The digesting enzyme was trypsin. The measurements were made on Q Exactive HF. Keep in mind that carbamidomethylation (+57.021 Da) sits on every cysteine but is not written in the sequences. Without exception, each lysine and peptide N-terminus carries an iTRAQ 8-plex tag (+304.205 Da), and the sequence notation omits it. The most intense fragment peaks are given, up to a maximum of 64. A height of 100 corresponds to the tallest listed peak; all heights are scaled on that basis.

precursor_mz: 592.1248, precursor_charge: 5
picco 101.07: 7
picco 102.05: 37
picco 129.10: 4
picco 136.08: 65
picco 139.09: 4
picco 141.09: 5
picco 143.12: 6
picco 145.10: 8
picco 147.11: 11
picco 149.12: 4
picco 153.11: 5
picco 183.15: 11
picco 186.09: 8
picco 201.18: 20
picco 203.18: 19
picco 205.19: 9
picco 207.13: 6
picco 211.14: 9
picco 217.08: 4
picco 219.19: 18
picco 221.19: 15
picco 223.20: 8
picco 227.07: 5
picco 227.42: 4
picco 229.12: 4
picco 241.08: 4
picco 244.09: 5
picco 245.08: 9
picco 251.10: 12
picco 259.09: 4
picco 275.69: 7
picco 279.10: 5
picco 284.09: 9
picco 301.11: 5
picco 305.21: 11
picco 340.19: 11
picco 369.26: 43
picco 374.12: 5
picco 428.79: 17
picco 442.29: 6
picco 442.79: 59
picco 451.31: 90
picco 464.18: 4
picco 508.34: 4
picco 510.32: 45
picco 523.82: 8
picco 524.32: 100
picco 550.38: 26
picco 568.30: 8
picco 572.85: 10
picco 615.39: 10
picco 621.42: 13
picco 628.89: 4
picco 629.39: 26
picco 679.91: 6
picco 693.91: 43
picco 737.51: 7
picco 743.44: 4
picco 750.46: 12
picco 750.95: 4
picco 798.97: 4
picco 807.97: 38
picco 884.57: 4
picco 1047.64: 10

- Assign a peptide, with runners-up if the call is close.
  KFYPLEIDYGQDEEAVK (confidence 99%)

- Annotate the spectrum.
  524.32 b3++, 451.31 y1, 136.08 Y immonium, 442.79 b2++, 693.91 b6++, 369.26 b1++, 807.97 b8++, 102.05 E immonium, 629.39 b5++, 550.38 y2, 621.42 y3, 251.10 int. DY-CO, 750.46 y4, 305.21 whole tag, 183.15 int. PL-CO, 1047.64 b3, 572.85 b4++, 211.14 int. PL, 245.08 int. DE, 186.09 int. GQ, 101.07 Q immonium, 275.69 y2++, 737.51 b1, 244.09 int. QD, 227.07 int. DE-H2O, 279.10 int. DY, 229.12 int. ID, 217.08 int. DE-CO, 884.57 b2, 798.97 b8-H2O++

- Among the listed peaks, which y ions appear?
  y1, y2, y3 and y4.

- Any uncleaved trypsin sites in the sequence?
  The count is 1, after K1.

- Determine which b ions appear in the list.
  b1, b2, b3, b4, b5, b6 and b8.

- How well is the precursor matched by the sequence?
  Computed m/z 592.1272, giving -4.1 ppm error.